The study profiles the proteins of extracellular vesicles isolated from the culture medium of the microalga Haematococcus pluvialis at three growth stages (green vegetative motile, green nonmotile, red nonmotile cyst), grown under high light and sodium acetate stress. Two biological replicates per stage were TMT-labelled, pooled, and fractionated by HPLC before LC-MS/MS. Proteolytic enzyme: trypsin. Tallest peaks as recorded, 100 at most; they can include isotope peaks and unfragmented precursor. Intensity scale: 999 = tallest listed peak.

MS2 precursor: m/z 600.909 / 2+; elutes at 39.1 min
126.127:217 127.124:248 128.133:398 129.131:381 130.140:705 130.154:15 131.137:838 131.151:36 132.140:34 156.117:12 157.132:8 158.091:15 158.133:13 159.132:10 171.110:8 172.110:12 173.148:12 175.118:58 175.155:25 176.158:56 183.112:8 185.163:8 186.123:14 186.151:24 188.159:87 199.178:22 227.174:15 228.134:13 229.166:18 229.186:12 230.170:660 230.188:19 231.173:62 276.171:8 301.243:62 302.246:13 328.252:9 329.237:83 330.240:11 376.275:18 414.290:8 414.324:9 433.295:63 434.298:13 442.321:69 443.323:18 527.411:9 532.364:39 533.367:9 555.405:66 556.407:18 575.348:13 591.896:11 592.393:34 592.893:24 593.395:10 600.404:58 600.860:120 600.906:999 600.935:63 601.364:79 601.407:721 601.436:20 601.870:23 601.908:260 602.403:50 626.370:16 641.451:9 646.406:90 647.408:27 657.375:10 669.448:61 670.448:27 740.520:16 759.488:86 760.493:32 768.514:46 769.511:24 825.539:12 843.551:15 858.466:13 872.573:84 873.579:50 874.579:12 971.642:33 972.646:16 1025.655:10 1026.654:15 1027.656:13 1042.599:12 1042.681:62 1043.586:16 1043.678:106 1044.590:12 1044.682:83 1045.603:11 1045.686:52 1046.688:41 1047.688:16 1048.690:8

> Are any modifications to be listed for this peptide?
Yes, the peptide is modified: a TMT 6/10/11-plex tag on the N-terminus and a TMT 6/10/11-plex tag on K7.

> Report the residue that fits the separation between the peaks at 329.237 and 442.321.
The interval measures 113.084 and matches leucine or isoleucine (L/I), residue mass 113.084.

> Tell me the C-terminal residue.
Lysine, i.e. K.

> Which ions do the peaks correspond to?
y1 +K[TMT6plex] (376.275), y2 +G (433.295), y3 +V (532.364), y4 +N (646.406), y5 +L (759.488), y6 +L (872.573), b1 +[TMT6plex]-V (329.237), b2 +L (442.321), b3 +L (555.405), b4 +N (669.448), b5 +V (768.514), b6 +G (825.539), a1 (301.243), a2 (414.324), a3 (527.411), a4 (641.451), a5 (740.520), precursor-H2O++ (591.896), precursor-NH3++ (592.393), precursor++ (600.906), cleaved tag (230.170), reporter ion (126.127), reporter ion (127.124), reporter ion (128.133), reporter ion (129.131), reporter ion (130.140), reporter ion (131.137), reporter ion (131.151), reporter ion isotope (132.140), cleaved tag isotope (231.173), a1 isotope (302.246), b1 isotope (330.240), y2 isotope (434.298), b2 isotope (443.323), y3 isotope (533.367), b3 isotope (556.407), precursor-NH3++ isotope (592.893), precursor-NH3++ 2nd isotope (593.395), precursor++ isotope (601.407), precursor++ 2nd isotope (601.908), y4 isotope (647.408), b4 isotope (670.448), y5 isotope (760.493), b5 isotope (769.511), y6 isotope (873.579), y6 2nd isotope (874.579)

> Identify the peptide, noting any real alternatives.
{"[TMT6plex]-VLLNVGK[TMT6plex]": "99%"}

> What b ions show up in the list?
b1, b2, b3, b4, b5 and b6.

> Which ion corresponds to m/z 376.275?
What appears at m/z 376.275 is y1, namely the last residue (K), charge 1+.

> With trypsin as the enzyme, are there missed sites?
Missed cleavages: none.